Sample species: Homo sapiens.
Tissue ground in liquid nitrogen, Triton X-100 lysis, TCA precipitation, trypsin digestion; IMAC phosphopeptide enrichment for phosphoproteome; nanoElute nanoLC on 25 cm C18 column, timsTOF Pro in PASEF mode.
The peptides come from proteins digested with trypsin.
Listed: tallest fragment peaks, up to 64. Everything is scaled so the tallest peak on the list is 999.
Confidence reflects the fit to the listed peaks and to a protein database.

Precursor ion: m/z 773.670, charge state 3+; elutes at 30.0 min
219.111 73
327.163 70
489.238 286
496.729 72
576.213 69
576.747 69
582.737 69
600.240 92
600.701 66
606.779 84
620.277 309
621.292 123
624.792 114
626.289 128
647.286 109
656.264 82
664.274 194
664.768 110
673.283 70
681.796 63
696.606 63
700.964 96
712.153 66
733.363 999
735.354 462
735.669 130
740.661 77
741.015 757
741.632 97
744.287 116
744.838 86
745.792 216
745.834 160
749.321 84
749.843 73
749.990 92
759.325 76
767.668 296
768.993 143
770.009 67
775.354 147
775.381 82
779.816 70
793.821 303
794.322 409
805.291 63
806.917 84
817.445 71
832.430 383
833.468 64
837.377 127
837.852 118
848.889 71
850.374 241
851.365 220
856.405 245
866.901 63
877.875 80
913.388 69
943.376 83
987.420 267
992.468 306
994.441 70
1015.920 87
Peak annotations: y4 at 489.238 | y5 +M at 620.277 | y6 +I at 733.363 | y7 +V at 832.430 | y8 +C[Carbamidomethyl] at 992.468 | y8(2+) at 496.729 | y10(2+) +QQ at 624.792 | y16(3+) at 700.964 | y17(3+) +F at 749.990 | b2 +AF at 219.111 | b5 +QYH at 647.286 | b9(2+) at 600.240 | b10(2+) +Q at 664.274 | b11(2+) +C[Carbamidomethyl] at 744.287 | b12(2+) +V at 793.821 | b13(2+) +I at 850.374 | b16(2+) +MAE at 1015.920 | y14-H3PO4(2+) at 856.405 | b12-H3PO4(2+) at 744.838 | b14-H3PO4(2+) at 866.901 | p-H3PO4(3+) at 741.015 | p-H2O(3+) at 767.668 | b12(2+) M+1 at 794.322
Proposed peptide: AFQYHS[Phospho]KEQQC[Carbamidomethyl]VIMAENR
Certainty: 98%
Modifications: phosphorylation on S6 and carbamidomethylation on C11
Intensity explained: 57%
Stretches of unproven order: Q3-H5, S6-E8, A15-E16, N17-R18